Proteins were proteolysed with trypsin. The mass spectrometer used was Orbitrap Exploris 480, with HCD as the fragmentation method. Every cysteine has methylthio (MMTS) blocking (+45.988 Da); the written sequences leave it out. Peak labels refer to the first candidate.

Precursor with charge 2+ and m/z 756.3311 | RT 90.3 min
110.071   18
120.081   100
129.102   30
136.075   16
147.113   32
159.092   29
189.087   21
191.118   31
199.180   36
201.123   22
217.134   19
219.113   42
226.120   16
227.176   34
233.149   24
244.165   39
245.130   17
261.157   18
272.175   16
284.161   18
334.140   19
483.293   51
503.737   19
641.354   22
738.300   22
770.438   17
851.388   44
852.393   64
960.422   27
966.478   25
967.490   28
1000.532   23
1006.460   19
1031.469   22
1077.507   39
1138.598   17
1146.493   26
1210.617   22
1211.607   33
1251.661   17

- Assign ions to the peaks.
  147.11	y1+
244.17	y2+
483.29	y5+
960.42	y9+
1031.47	y10+
1146.49	y11+
219.11	b2+
129.10	y1-H2O+
191.12	a2+
334.14	int AFD
120.08	F immonium

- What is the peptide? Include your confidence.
  #1 FAFDACNDVPAAPK - 90%

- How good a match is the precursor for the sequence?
  Against the calculated m/z of 756.3365, the error is -7.2 ppm.

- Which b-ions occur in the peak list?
  b2.